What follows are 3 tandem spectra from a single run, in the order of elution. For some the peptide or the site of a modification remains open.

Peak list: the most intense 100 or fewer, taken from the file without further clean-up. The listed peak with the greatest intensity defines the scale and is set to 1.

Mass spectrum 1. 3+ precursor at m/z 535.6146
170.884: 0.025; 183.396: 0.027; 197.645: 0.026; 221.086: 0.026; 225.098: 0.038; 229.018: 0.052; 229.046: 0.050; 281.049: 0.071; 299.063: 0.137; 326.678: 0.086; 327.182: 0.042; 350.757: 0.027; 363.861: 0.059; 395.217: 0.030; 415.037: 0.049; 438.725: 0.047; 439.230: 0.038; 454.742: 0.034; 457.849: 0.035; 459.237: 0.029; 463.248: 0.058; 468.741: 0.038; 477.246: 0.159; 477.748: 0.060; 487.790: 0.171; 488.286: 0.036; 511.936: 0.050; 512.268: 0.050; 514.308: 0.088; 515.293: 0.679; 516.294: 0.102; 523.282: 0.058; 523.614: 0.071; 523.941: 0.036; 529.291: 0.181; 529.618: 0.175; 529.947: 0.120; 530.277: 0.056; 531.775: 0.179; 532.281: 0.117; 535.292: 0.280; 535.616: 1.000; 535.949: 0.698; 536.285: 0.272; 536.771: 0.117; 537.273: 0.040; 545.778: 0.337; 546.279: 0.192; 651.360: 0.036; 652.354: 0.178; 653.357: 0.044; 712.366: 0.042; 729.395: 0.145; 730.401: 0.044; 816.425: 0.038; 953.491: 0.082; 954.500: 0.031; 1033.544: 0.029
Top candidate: KRGSGKDSHHPARTA
Confidence: fairly confident, 90%
Alternative assignments: nothing close
Peak identities: 535.616 p+++, 535.949 p+++ isotope, 515.293 y5, 545.778 b10++, 536.285 p+++ 2nd isotope, 546.279 b10++ isotope, 652.354 y6, 529.618 p-H2O+++, 477.246 b9++, 729.395 b7, 516.294 y5 isotope, 326.678 y6++, 953.491 b9, 477.748 b9++ isotope, 438.725 y8++, 653.357 y6 isotope, 730.401 b7 isotope, 712.366 b7-NH3, 327.182 y6++ isotope, 225.098 internal-SH, 816.425 b8, 468.741 b9-NH3++, 439.230 y8++ isotope, 954.500 b9 isotope

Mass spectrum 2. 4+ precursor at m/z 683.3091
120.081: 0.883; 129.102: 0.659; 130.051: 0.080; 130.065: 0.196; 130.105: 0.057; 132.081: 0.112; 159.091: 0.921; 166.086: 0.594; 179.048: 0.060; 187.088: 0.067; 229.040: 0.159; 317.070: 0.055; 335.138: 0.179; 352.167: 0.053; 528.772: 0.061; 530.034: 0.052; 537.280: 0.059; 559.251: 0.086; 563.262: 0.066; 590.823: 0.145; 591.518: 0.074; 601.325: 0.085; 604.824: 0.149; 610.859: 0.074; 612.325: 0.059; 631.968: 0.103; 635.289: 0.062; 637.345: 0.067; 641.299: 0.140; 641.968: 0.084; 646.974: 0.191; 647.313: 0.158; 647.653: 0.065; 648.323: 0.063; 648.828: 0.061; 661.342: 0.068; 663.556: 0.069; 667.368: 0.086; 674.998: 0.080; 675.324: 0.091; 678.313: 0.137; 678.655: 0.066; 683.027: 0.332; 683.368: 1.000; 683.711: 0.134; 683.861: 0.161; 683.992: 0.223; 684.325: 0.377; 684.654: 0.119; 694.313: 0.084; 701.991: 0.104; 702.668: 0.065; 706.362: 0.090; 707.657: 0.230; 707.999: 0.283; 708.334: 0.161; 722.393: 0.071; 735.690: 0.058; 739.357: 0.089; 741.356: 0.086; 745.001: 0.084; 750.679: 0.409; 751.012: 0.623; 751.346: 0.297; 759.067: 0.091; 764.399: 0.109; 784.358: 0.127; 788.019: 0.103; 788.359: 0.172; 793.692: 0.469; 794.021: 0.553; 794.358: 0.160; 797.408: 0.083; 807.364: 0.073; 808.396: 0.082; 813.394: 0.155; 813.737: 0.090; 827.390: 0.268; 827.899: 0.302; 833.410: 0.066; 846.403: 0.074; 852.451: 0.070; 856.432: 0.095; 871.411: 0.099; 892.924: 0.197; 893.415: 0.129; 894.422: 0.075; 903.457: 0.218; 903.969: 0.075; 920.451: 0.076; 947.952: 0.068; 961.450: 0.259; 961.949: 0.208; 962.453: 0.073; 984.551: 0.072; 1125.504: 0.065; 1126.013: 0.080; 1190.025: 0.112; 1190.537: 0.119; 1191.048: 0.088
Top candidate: KEIRSQLESHSDQN[Deamidated]MHQAEEWF
Confidence: leaning, 65%
Alternative assignments: KEIRSQLESHSDQ[Deamidated]NMHQAEEWF - doubtful, 25%
These differ only in where the modification sits.
Peak identities (best match): 159.091 Imm-W, 120.081 Imm-F, 751.012 b19+++ isotope, 166.086 y1, 794.021 b20+++ isotope, 793.692 b20+++, 750.679 b19+++, 827.899 b14++ isotope, 751.346 b19+++ 2nd isotope, 827.390 b14++, 961.450 b16++, 707.657 b18+++, 961.949 b16++ isotope, 892.924 b15++, 794.358 b20+++ 2nd isotope, 604.824 b10++, 641.299 b16+++, 1190.537 b20++ isotope, 1190.025 b20++, 1191.048 b20++ 2nd isotope, 1126.013 b19++ isotope, 962.453 b16++ 2nd isotope, 984.551 b8, 1125.504 b19++, 352.167 y2

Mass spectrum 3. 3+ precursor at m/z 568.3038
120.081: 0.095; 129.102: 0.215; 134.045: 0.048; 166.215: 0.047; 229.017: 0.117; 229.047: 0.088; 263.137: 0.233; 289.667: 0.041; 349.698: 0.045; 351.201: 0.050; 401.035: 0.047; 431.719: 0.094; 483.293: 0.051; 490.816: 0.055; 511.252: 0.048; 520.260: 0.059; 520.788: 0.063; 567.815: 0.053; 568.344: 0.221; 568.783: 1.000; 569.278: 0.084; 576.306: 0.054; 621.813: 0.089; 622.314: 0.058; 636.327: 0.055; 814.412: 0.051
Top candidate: KK[Carbamidomethyl]AQDEGLLSDVVPF
Confidence: doubtful, 10%
Alternative assignments: KKAQD[Carbamidomethyl]EGLLSDVVPF - doubtful, 10%; KKAQDE[Carbamidomethyl]GLLSDVVPF - doubtful, 10%; other - leaning, 70%
These differ only in where the modification sits.
Peak identities (best match): 263.137 y2, 120.081 Imm-F, 621.813 b11++, 520.788 b9++, 622.314 b11++ isotope, 576.306 y5, 814.412 b7

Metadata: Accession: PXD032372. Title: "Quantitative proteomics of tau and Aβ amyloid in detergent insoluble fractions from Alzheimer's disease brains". The sample was taken from Homo sapiens. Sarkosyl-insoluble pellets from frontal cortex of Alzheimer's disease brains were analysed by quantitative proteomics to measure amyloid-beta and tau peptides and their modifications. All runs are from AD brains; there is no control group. The sample: material: frontal cortex; clinical group: Alzheimer's disease. The protein sample was treated with Lys-N for digestion. Data were collected with HCD fragmentation on Orbitrap Eclipse.